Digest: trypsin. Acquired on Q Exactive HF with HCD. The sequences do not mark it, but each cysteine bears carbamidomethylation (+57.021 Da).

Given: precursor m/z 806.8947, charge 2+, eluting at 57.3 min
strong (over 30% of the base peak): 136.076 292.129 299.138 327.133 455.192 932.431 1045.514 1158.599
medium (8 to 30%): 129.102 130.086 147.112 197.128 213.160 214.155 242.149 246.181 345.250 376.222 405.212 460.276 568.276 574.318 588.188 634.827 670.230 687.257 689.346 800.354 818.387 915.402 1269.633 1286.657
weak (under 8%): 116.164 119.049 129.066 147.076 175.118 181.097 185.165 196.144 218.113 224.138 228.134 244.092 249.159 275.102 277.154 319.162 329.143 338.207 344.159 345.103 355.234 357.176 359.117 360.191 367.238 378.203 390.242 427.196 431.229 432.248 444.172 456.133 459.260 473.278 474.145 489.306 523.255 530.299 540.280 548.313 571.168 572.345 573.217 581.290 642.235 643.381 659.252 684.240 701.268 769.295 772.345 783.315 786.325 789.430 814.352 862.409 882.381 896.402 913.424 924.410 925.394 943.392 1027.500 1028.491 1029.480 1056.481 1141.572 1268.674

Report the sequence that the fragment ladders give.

The precursor m/z of 806.8947 at charge 2+ translates to a neutral mass of 1611.775 Da.

y ions in order from the C-terminus, measured from water plus a proton (19.018):
y1 147.112: +128.094 = K
y2 246.181: +99.069 = V
y3 345.250: +99.069 = V
y4 460.276: +115.026 = D
y5 574.318: +114.042 = N
y6 689.346: +115.028 = D
y7 818.387: +129.041 = E
y8 932.431: +114.044 = N
y9 1045.514: +113.083 = L/I
y10 1158.599: +113.085 = L/I
y11 1286.657: +128.058 = Q
Interval from the last y ion to the full peptide (MH+): 326.13 = possibly Y + Y

b-ion ladder, read starting at the N-terminus, from a single proton (1.007):
b2 327.133: +326.126 = possibly Y + Y
b3 455.192: +128.059 = Q
b4 568.276: +113.084 = L/I

Combined: <326.126>QLLNEDNDVVK. These steps give only the mass of each gap. L stands for leucine or isoleucine, which have the same mass.

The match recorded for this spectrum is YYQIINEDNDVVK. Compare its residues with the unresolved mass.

- YY: calculated 326.127, observed 326.126
Calculated mass 1611.778 Da; observed 1611.775 Da.

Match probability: 99%
Explained peaks:
mz,ion
147.112,y1
246.181,y2
345.250,y3
460.276,y4
574.318,y5
689.346,y6
818.387,y7
932.431,y8
1045.514,y9
1158.599,y10
1286.657,y11
327.133,b2
455.192,b3
568.276,b4
129.102,y1-H2O
130.086,y1-NH3
915.402,y8-NH3
1027.500,y9-H2O
1028.491,y9-NH3
1141.572,y10-NH3
1269.633,y11-NH3
634.827,y11-H2O^2
299.138,a2
427.196,a3
540.280,a4
214.155,int(QI-CO)
228.134,int(IN)
242.149,int(QI)
244.092,int(NE)
292.129,int(YQ)
329.143,int(NDV)
345.103,int(DND)
355.234,int(QII)
357.176,int(INE)
359.117,int(NED)
405.212,int(YQI)
444.172,int(DNDV)
474.145,int(EDND)
136.076,immonium Y